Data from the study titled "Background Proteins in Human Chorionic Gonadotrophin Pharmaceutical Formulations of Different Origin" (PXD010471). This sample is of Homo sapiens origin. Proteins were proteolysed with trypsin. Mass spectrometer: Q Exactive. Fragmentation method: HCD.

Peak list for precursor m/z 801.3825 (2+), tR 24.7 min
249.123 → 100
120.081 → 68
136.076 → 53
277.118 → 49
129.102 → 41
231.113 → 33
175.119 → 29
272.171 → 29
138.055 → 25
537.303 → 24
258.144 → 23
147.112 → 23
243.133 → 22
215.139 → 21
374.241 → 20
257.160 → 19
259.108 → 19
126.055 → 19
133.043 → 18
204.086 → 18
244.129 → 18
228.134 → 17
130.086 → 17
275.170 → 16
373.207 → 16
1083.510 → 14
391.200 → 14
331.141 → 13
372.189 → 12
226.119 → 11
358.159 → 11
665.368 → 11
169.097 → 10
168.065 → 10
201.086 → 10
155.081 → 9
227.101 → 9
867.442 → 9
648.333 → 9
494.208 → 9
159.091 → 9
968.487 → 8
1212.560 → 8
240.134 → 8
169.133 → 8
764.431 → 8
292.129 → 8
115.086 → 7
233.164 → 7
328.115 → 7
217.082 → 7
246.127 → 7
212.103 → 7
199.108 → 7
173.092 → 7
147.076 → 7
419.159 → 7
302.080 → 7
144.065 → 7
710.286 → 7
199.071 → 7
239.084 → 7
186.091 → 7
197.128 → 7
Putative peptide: EFLEDTCVQYVQK (confidence 99%)
Modified residues: none
Cleavages seen: 11 of 12
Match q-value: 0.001
Source protein: Endothelial protein C receptor (PROCR, Q9UNN8)
Position in protein: 180-192
Precursor neutral mass: 1600.750 Da
Fragment ions:
147.112,y1
275.170,y2
374.241,y3
537.303,y4
665.368,y5
764.431,y6
867.442,y7
968.487,y8
1083.510,y9
1212.560,y10
277.118,b2
129.102,y1-H2O
130.086,y1-NH3
257.160,y2-H2O
258.144,y2-NH3
648.333,y5-NH3
259.108,b2-H2O
372.189,b3-H2O
249.123,a2
199.071,int DT-H2O
215.139,int LE-CO
217.082,int DT
228.134,int VQ
243.133,int LE
292.129,int QY
331.141,int CVQ
358.159,int LED
391.200,int VQY
419.159,int DTCV
494.208,int CVQY
120.081,imm(F)
136.076,imm(Y)